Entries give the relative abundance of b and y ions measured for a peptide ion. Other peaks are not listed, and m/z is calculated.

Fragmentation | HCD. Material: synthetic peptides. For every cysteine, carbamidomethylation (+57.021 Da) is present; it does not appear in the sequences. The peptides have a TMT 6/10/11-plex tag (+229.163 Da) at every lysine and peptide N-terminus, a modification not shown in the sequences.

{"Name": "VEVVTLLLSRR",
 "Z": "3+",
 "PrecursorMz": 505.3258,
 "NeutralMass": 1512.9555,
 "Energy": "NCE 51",
 "peaks": [[458.281, 100, "b2"], [557.350, 51, "b3"], [175.119, 44, "y1"], [329.239, 28, "b1"], [656.418, 19, "b4"], [757.466, 7, "b5"], [418.252, 3, "y3"], [531.336, 3, "y4"], [644.420, 2, "y5"], [322.714, 1, "y5++"]]}

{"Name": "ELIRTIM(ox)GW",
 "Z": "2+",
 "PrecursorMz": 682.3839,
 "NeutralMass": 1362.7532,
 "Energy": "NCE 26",
 "peaks": [[580.339, 100, "b8++"], [359.213, 63, "b1"], [1005.555, 53, "y8"], [551.828, 49, "b7++"], [205.097, 31, "y1"], [262.119, 31, "y2"], [409.154, 29, "y3"], [585.381, 29, "b3"], [472.297, 28, "b2"], [478.311, 19, "b6++"], [779.387, 15, "y6"], [892.471, 15, "y7"], [371.245, 11, "b4++"], [741.482, 11, "b4"], [421.768, 9, "b5++"], [955.614, 9, "b6"], [522.238, 8, "y4"]]}

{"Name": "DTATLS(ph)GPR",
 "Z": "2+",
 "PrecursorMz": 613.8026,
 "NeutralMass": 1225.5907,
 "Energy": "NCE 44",
 "peaks": [[175.119, 100, "y1"], [517.282, 53, "b3"], [618.330, 51, "b4"], [345.197, 50, "b1"], [446.245, 31, "b2"], [329.193, 27, "y3"], [272.172, 15, "y2"], [731.414, 8, "b5"]]}

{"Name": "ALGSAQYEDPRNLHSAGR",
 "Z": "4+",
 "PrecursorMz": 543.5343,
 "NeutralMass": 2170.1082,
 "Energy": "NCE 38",
 "peaks": [[504.278, 100, "y9++"], [558.345, 20, "b4"], [629.382, 10, "b5"], [390.210, 9, "y4"], [471.313, 9, "b3"], [707.845, 9, "y12++"], [336.521, 7, "y9+++"], [757.441, 6, "b6"], [301.207, 4, "b1"], [414.291, 4, "b2"], [527.268, 3, "y5"], [626.313, 3, "y11++"], [771.874, 3, "y13++"], [175.119, 2, "y1"], [264.138, 2, "y5++"], [303.178, 2, "y3"], [754.395, 2, "y7"], [1164.573, 2, "b9"], [472.232, 1, "y12+++"], [561.792, 1, "y10++"]]}